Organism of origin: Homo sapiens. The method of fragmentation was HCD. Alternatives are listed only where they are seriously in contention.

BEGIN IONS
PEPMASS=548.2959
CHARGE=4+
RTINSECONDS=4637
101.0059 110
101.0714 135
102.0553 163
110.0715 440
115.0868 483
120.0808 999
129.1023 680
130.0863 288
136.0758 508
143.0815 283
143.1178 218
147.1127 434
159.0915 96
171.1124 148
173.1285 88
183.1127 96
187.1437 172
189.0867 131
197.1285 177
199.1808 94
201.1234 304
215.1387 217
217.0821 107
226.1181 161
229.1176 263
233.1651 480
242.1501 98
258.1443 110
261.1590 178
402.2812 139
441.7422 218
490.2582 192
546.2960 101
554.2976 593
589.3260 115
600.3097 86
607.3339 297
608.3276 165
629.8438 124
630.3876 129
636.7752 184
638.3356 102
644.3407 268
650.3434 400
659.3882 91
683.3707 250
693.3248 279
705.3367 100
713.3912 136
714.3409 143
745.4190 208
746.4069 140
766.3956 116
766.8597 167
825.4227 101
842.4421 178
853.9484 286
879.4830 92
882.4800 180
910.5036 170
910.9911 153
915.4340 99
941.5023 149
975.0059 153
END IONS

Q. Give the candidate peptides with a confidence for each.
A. AAVELSQLRDPQHDLDRVK
ID confidence: near certain

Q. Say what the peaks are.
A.
immonium Q 101.0714
immonium E 102.0553
immonium H 110.0715
a2 115.0868
y1-H2O 129.1023
y1-NH3 130.0863
b2 143.0815
y1 147.1127
b3 242.1501
y3 402.2812
y7²⁺ 441.7422
y9²⁺ 554.2976
y15³⁺ 607.3339
y5 630.3876
y16³⁺ 650.3434
y17³⁺ 683.3707
y6 745.4190
y12²⁺ 746.4069
y14²⁺ 853.9484
y7 882.4800
y16²⁺ 975.0059

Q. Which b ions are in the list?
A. b2 and b3.

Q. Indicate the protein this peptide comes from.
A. Putative cytochrome b-c1 complex subunit Rieske-like protein 1 (UQCRFS1P1, P0C7P4), residues 197 to 215; it is shared, with other genes numbering 1.

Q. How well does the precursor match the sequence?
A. The calculated m/z equals 548.2961; accordingly, the error equals -0.4 ppm.

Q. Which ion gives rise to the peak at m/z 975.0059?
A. Peak at m/z 975.0059, assigned y16²⁺: the last 16 residues (ELSQLRDPQHDLDRVK), charge 2+.